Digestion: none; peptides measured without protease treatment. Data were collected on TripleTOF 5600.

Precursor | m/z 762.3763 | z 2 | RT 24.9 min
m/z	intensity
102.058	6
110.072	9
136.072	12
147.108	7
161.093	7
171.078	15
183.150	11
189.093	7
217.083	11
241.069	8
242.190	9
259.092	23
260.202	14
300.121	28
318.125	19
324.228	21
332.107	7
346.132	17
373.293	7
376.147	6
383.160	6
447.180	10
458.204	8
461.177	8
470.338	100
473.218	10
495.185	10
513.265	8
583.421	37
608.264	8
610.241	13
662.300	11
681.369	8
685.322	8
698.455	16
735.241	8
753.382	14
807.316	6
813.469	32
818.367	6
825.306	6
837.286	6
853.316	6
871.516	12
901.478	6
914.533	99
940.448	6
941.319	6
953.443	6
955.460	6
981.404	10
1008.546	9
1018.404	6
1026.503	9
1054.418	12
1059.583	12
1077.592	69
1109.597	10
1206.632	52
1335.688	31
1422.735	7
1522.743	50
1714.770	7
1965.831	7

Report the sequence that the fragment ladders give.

Since the precursor at m/z 762.3763 has charge 2+, its neutral mass is 1522.738 Da.

y series, read from the C-terminus, starting from water plus a proton (19.018):
y1 147.108: +128.090 = K
y2 260.202: +113.094 = L/I
y3 373.293: +113.091 = L/I
y4 470.338: +97.045 = P
y5 583.421: +113.083 = L/I
y6 698.455: +115.034 = D
y7 813.469: +115.014 = D
y8 914.533: +101.064 = T
y9 1077.592: +163.059 = Y
y10 1206.632: +129.040 = E
y11 1335.688: +129.056 = E
y12 1422.735: +87.047 = S
From the final y ion to the whole peptide (MH+): 101.01 = T

The b ions, taken from the N-terminus, build up from a proton (1.007):
b2 189.093: +188.086 = a mass that would fit S + T
b3 318.125: +129.032 = E
b4 447.180: +129.055 = E
b5 610.241: +163.061 = Y
b ion 1054.418: +444.177 = an unassigned stretch

Sequence matched: TSEEYTDDIPLLK (theoretical mass 1522.740 Da). Note that the steps do not separate L from I.

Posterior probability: 0.99
Assignments:
470.338	y4
914.533	y8
1077.592	y9
1206.632	y10
583.421	y5
813.469	y7
1335.688	y11
300.121	b3-H2O
259.092	internal-EE
324.228	internal-IPL
318.125	b3
346.132	internal-SEE
698.455	y6
171.078	b2-H2O
753.382	prec-H2O 2+
260.202	y2
610.241	b5
1059.583	y9-H2O
1054.418	b9
217.083	internal-SE
447.180	b4
242.190	y2-H2O
373.293	y3
332.107	internal-TDD
1422.735	y12
189.093	b2
161.093	a2
147.108	y1
102.058	imm E
941.319	b8